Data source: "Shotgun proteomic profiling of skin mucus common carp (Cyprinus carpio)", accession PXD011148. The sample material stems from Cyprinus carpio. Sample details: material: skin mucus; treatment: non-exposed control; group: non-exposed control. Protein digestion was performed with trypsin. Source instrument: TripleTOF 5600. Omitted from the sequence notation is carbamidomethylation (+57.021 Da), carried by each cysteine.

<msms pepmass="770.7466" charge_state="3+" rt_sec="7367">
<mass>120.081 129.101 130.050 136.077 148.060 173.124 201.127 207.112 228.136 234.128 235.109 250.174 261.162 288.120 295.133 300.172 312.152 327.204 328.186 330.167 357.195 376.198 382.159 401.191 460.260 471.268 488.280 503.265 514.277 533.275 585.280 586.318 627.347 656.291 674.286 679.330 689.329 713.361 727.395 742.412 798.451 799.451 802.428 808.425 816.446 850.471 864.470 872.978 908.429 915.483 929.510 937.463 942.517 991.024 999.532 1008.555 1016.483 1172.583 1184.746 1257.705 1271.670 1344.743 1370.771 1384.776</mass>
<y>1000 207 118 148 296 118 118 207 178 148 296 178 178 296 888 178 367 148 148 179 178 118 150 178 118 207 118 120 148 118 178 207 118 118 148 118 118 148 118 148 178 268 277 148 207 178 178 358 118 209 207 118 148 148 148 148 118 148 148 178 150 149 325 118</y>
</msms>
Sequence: ISEASDAKLKEVVLNFLASFE
Certainty: very high
Could also be: none
Theoretical neutral mass: 2309.2155 Da
Mass error: +1.1 ppm
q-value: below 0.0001
Order taken from the database: I1-S2, A4-A7, K8-L9, K10-V12
Peaks accounted for: 120.081 immonium F | 130.050 y1-H2O+ | 148.060 y1+ | 201.127 b2+ | 207.112 SF-CO internal | 228.136 LN internal | 235.109 SF internal | 261.162 FL internal | 288.120 SEA internal | 295.133 y2+ | 312.152 b3-H2O+ | 327.204 VLN internal | 328.186 EVV internal | 330.167 b3+ | 382.159 y3+ | 627.347 b12-H2O++ | 656.291 b7-H2O+ | 674.286 b7+ | 713.361 y6+ | 742.412 b14++ | 799.451 b15++ | 864.470 b16-NH3++ | 872.978 b16++ | 915.483 b9+ | 929.510 b17++ | 991.024 y18++ | 999.532 b19-H2O++ | 1008.555 b19++ | 1271.670 b12+ | 1370.771 b13+